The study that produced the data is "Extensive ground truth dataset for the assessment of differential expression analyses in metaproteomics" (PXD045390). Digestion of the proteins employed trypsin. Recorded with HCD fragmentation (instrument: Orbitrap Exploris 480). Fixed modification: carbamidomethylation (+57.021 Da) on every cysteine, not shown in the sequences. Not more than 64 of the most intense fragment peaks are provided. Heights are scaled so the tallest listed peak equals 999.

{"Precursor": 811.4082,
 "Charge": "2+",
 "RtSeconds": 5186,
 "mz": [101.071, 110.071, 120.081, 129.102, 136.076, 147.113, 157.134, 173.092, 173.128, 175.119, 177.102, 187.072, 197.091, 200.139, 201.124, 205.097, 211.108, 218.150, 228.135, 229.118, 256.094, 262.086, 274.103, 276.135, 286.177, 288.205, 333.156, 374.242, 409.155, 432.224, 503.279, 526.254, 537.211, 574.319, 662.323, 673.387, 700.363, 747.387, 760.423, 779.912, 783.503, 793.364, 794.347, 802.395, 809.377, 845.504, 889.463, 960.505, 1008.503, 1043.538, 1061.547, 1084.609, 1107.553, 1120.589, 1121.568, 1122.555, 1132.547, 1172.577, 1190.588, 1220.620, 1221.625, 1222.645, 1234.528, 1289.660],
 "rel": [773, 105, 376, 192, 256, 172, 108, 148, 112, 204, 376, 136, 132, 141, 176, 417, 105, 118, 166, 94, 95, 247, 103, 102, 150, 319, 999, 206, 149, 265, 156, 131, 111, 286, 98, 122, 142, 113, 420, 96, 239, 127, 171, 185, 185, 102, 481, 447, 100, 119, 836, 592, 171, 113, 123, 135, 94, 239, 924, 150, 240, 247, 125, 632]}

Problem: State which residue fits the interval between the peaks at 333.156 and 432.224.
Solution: A residue mass of 99.068, that of valine (V), matches the observed gap of 99.068.

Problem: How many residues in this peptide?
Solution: 16 residues.

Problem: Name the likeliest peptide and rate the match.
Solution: {"GFQVETAESVAEGVAK": "99%"}

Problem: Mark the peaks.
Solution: y1 at 147.11; y2 at 218.15; y4 at 374.24; y5 at 503.28; y6 at 574.32; y7 at 673.39; y8 at 760.42; y9 at 889.46; y10 at 960.51; y11 at 1061.55; y12 at 1190.59; y13 at 1289.66; b2 at 205.10; b3 at 333.16; b4 at 432.22; y1-18 at 129.10; y2-18 at 200.14; y2-17 at 201.12; y11-18 at 1043.54; y12-18 at 1172.58; y14-18^2+ at 700.36; a2 at 177.10; p-18^2+ at 802.40; internal TA at 173.09; internal EG at 187.07; internal VE-18 at 211.11; internal QV at 228.14; internal VE at 229.12; internal FQ at 276.14; imm(Q) at 101.07; imm(F) at 120.08

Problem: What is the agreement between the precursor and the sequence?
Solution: Calculated m/z: 811.4070; error: +1.4 ppm.

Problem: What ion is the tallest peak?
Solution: Ion b3 is the peak at m/z 333.156: the first 3 residues (GFQ), charge 1+.